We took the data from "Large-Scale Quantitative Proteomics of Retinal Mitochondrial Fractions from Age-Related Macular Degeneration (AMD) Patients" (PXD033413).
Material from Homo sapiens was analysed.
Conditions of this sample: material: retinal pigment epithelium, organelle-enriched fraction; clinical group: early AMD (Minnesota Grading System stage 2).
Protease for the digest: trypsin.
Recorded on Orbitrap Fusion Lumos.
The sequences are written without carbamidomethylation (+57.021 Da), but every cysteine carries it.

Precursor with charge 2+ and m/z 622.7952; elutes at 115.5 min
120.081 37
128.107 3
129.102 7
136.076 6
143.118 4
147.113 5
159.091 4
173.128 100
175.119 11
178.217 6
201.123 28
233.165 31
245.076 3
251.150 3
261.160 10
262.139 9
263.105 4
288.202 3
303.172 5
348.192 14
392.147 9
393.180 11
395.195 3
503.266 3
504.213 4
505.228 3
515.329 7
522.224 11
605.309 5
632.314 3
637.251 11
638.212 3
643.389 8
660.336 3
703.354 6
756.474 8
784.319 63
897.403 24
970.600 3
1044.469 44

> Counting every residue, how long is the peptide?
It contains 10 residues.

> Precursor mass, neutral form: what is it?
Mass (neutral) 1243.576 Da, computed as (m/z − 1.00728) × 2.

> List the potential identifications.
SIFIFDEMDK
P(correct): 98%

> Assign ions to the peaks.
  173.128 a2
  784.319 y6
  1044.469 y8
  120.081 imm. F
  233.165 int. IF-CO
  201.123 b2
  897.403 y7
  348.192 b3
  522.224 y4
  637.251 y5
  393.180 y3
  261.160 int. IF
  392.147 int. FDE
  262.139 y2
  129.102 y1-H2O
  147.113 y1
  263.105 int. FD
  504.213 y4-H2O
  505.228 int. IFDE
  245.076 int. DE